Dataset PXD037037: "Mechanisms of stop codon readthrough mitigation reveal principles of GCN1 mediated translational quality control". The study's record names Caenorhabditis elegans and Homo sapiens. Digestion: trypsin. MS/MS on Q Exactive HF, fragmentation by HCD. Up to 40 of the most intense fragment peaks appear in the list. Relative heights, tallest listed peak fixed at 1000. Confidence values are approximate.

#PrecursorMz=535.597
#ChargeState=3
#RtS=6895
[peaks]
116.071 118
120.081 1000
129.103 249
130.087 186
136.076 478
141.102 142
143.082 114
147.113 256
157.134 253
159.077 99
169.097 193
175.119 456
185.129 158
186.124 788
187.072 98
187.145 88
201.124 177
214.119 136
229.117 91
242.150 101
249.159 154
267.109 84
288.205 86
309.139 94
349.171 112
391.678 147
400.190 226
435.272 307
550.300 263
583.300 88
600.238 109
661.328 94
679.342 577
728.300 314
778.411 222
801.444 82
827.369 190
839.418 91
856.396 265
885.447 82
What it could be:
* FGEHEQVVEDFLR | near certain, 99%
Elemental formula: C72H105N19O23
Share of listed intensity explained: 48%
Backbone bonds with an ion: 8 of 12
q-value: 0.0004
Source protein: NUP160 middle TPR domain-containing protein (npp-6, Q8T8M4)
Protein's organism: Caenorhabditis elegans
Measured neutral mass: 1603.769 Da
Annotated peaks:
- 120.08: immonium F
- 159.08: int(GE-28)
- 175.12: y1
- 187.07: int(GE)
- 201.12: int(VE-28)
- 229.12: int(VE)
- 267.11: int(EH)
- 288.21: y2
- 435.27: y3
- 550.30: y4
- 600.24: b5
- 661.33: y5-18
- 679.34: y5
- 728.30: b6
- 778.41: y6
- 827.37: b7